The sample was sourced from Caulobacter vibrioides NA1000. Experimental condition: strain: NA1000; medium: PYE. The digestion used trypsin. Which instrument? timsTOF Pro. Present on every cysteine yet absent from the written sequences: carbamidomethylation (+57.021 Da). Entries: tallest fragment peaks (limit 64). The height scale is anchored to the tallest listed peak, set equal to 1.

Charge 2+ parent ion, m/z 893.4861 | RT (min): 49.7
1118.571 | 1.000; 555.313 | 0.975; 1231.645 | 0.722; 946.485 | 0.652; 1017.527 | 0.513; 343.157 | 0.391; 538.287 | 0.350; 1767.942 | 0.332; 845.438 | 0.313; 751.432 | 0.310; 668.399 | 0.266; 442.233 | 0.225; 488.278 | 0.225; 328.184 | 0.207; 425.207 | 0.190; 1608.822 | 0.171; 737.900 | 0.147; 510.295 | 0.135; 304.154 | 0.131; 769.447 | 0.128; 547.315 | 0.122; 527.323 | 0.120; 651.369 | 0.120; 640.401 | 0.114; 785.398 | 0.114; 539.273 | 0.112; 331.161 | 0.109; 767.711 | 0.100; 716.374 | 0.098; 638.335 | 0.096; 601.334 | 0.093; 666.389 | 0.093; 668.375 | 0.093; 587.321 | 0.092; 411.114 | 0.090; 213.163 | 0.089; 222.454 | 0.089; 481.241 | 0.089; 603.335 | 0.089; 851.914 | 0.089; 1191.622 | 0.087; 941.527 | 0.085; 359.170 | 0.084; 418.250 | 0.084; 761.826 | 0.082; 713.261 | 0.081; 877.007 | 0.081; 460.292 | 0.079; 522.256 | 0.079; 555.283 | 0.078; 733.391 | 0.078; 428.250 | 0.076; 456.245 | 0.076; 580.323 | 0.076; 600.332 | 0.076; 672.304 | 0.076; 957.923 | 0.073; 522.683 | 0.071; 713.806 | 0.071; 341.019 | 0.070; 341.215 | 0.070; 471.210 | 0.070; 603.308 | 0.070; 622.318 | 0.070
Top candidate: VIDNLLTATEIDALER
Assignment confidence: almost certain
Precursor error: +3.2 ppm; Intensity explained: 60%; Cleavages seen: 10 of 15; Species: Caulobacter vibrioides
Annotated peaks:
1118.571 | 1.000 [y10]; 555.313 | 0.975 [b5]; 1231.645 | 0.722 [y11]; 946.485 | 0.652 [y8]; 1017.527 | 0.513 [y9]; 343.157 | 0.391 [?]; 538.287 | 0.350 [b5-NH3]; 1767.942 | 0.332 [?]; 845.438 | 0.313 [y7]; 751.432 | 0.310 [b7-H2O]; 668.399 | 0.266 [b6]; 442.233 | 0.225 [b4]; 488.278 | 0.225 [y4]; 328.184 | 0.207 [b3]; 425.207 | 0.190 [b4-NH3]; 1608.822 | 0.171 [?]; 737.900 | 0.147 [?]; 510.295 | 0.135 [?]; 304.154 | 0.131 [?]; 769.447 | 0.128 [b7]; 547.315 | 0.122 [?]; 527.323 | 0.120 [a5]; 651.369 | 0.120 [b6-NH3]; 640.401 | 0.114 [a6]; 785.398 | 0.114 [?]; 539.273 | 0.112 [?]; 331.161 | 0.109 [?]; 767.711 | 0.100 [?]; 716.374 | 0.098 [?]; 638.335 | 0.096 [?]; 601.334 | 0.093 [?]; 666.389 | 0.093 [?]; 668.375 | 0.093 [?]; 587.321 | 0.092 [?]; 411.114 | 0.090 [?]; 213.163 | 0.089 [b2]; 222.454 | 0.089 [?]; 481.241 | 0.089 [?]; 603.335 | 0.089 [?]; 851.914 | 0.089 [?]; 1191.622 | 0.087 [?]; 941.527 | 0.085 [b9]; 359.170 | 0.084 [?]; 418.250 | 0.084 [?]; 761.826 | 0.082 [?]; 713.261 | 0.081 [?]; 877.007 | 0.081 [?]; 460.292 | 0.079 [?]; 522.256 | 0.079 [?]; 555.283 | 0.078 [?]; 733.391 | 0.078 [?]; 428.250 | 0.076 [?]; 456.245 | 0.076 [int. IDNL]; 580.323 | 0.076 [?]; 600.332 | 0.076 [?]; 672.304 | 0.076 [?]; 957.923 | 0.073 [?]; 522.683 | 0.071 [?]; 713.806 | 0.071 [?]; 341.019 | 0.070 [?]; 341.215 | 0.070 [?]; 471.210 | 0.070 [?]; 603.308 | 0.070 [y5]; 622.318 | 0.070 [?]